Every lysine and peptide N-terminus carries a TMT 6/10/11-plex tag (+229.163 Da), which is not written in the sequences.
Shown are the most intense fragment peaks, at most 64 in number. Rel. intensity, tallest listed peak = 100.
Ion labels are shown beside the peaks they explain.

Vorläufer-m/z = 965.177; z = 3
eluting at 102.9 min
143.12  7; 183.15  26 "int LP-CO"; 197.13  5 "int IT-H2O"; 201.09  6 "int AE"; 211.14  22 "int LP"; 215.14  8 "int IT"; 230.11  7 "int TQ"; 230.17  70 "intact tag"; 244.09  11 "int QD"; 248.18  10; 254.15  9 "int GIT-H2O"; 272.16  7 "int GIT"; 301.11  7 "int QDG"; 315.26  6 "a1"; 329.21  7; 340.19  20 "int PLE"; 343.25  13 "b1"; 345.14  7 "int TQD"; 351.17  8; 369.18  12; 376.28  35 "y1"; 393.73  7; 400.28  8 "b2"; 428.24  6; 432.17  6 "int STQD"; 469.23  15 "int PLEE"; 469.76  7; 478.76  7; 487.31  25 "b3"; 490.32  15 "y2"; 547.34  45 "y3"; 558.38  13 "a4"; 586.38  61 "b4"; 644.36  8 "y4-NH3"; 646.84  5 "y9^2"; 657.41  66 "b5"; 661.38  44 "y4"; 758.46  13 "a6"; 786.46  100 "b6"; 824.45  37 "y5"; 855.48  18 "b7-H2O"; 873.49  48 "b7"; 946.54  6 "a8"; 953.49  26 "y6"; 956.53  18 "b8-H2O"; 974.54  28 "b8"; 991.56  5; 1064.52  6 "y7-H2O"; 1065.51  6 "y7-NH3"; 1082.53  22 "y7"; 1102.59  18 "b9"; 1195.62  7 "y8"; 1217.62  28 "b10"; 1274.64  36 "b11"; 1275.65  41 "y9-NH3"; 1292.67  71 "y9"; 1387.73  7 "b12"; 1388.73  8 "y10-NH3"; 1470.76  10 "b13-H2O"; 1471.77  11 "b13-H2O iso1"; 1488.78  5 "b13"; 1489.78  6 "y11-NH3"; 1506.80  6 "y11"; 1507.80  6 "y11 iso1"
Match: LGSVAESTQDGITLPLEEYNGNK
P(correct): 99%
Share of listed intensity explained: 94% | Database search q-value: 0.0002

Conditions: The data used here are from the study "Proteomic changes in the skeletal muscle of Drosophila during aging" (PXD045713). The sample was taken from Drosophila melanogaster. Digestion enzyme: trypsin. MS/MS on Orbitrap Fusion, fragmentation by HCD.